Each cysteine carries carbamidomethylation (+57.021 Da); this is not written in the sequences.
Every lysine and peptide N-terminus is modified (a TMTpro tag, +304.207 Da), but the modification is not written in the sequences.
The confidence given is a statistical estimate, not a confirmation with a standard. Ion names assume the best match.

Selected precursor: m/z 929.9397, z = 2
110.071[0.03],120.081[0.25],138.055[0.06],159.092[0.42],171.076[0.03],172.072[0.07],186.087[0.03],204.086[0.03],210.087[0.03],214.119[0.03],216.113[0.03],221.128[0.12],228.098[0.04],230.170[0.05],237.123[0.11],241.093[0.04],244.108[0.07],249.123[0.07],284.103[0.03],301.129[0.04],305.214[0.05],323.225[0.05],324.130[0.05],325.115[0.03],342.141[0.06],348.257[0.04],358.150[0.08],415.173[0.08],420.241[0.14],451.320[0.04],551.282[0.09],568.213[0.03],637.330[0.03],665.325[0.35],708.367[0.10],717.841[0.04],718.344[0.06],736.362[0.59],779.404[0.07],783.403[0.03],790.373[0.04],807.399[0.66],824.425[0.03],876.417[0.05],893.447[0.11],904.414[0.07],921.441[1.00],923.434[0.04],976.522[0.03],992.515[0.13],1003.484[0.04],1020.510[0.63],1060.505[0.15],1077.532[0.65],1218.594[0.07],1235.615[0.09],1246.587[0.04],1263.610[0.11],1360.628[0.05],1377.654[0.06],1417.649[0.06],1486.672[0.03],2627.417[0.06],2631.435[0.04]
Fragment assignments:
120.081  Imm-F
159.092  Imm-W
172.072  int. NG
186.087  int. NA
214.119  int. NV
216.113  int. GW-CO
221.128  int. TF-CO
237.123  y2
244.108  int. GW
249.123  int. TF
301.129  int. WN
305.214  intact tag
358.150  int. GWN
415.173  int. GWNG
420.241  b1
551.282  b2
637.330  a3
665.325  b3
708.367  a4
736.362  b4
779.404  a5
790.373  b5-NH3
807.399  b5
893.447  a6
904.414  b6-NH3
921.441  b6
992.515  a7
1003.484  b7-NH3
1020.510  b7
1060.505  b8-NH3
1077.532  b8
1235.615  a9
1246.587  b9-NH3
1263.610  b9
1360.628  b10-NH3
1377.654  b10
1417.649  b11-NH3
Call: DMNAANVGWNGSTFA (firm)
Calculated mass: 1857.8640 Da; Precursor error: +0.4 ppm; Matched intensity: 86%; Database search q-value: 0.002; Observed mass: 1857.865 Da

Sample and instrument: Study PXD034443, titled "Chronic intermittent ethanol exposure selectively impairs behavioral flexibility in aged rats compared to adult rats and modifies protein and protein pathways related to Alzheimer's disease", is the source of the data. The sample originates from Rattus norvegicus. The proteins had been digested by trypsin. Instrument for these spectra: Q Exactive HF.